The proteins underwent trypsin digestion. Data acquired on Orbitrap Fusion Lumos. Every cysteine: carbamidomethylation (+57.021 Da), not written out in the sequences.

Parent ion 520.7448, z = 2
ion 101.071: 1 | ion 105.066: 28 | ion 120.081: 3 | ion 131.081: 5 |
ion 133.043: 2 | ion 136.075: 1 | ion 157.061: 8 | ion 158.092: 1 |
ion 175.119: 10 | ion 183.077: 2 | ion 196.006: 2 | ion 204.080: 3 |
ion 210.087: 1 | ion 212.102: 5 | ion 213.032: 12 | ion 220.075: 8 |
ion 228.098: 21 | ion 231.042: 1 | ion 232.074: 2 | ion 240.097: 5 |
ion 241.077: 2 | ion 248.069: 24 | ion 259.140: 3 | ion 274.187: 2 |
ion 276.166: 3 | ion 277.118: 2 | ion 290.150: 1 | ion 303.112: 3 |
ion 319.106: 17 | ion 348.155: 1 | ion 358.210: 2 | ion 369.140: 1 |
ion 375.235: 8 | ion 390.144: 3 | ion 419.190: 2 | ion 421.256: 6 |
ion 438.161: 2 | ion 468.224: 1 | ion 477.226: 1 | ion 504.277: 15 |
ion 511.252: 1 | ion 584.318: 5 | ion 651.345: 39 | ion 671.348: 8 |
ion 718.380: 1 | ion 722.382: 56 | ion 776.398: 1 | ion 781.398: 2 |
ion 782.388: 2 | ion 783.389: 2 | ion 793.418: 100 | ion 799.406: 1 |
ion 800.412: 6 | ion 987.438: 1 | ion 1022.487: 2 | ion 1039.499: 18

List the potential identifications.
SCAAFEVTR, very strong, 99%

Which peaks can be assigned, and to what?
m/z 120.081: immonium F
m/z 133.043: immonium C(cam)
m/z 158.092: y1-NH3
m/z 175.119: y1
m/z 204.080: internal CA-CO
m/z 220.075: a2
m/z 232.074: internal CA
m/z 248.069: b2
m/z 259.140: y2-NH3
m/z 276.166: y2
m/z 277.118: internal FE
m/z 290.150: internal AAF
m/z 303.112: internal CAA
m/z 319.106: b3
m/z 348.155: internal AFE
m/z 358.210: y3-NH3
m/z 375.235: y3
m/z 390.144: b4
m/z 419.190: internal AAFE
m/z 468.224: y8-H2O(2+)
m/z 477.226: y8(2+)
m/z 504.277: y4
m/z 651.345: y5
m/z 722.382: y6
m/z 776.398: y7-NH3
m/z 793.418: y7

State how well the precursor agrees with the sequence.
-0.6 ppm, based on a calculated m/z of 520.7451.